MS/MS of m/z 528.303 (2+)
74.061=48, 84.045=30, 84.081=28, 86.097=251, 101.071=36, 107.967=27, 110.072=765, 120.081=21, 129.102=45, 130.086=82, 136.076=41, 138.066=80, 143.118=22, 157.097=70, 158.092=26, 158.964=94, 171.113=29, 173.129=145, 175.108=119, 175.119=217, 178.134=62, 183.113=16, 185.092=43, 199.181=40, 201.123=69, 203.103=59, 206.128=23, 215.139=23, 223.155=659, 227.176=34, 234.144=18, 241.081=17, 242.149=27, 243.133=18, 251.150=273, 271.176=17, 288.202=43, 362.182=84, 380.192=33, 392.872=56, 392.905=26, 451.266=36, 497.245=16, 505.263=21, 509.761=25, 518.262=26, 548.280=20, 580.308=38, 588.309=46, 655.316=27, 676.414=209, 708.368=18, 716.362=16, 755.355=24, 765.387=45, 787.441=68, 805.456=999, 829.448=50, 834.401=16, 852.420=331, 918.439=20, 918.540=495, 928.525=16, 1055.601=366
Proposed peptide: HIEFQLLR, 99%
PTMs: none
Chemical formula: C49H78N14O12
Bond coverage: 6 of 7
Protein: Acetyl-CoA/propionyl-CoA carboxylase, biotin carboxylation subunit (accC, A0A060HJZ9)
Precursor neutral mass: 1054.591 Da
Order not shown by the fragments: F4-Q5
Annotated peaks:
84.05  imm E-H2O
86.10  imm L/I
101.07  imm Q
110.07  imm H
120.08  imm F
158.09  y1-NH3
175.12  y1
199.18  int. LL-CO
215.14  int. IE-CO
223.16  a2
227.18  int. LL
242.15  int. QL
243.13  int. IE
251.15  b2
271.18  y2-NH3
288.20  y2
362.18  b3-H2O
380.19  b3
518.26  int. IEFQ
655.32  b5
676.41  y5
787.44  y6-H2O
805.46  y6
918.54  y7
1055.60  precursor

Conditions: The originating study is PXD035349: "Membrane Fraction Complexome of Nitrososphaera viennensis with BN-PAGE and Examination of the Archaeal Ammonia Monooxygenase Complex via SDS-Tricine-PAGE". Sample origin: Nitrososphaera viennensis EN76. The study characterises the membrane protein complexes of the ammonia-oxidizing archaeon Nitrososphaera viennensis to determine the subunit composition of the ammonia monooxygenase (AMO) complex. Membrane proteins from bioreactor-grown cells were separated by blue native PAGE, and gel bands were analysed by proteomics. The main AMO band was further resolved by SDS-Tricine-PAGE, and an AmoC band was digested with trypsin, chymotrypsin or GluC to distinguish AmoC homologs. Recorded for this sample: strain: EN76; material: membrane fraction; medium: freshwater medium with ammonium chloride and pyruvate; setting: continuous bioreactor culture; extract: n-dodecyl-beta-D-maltoside solubilised membrane proteins, gel bands. Protease for the digest: trypsin. Mass spectrometer: Q Exactive HF. The software merged each recognised isotope cluster into one peak at charge 1.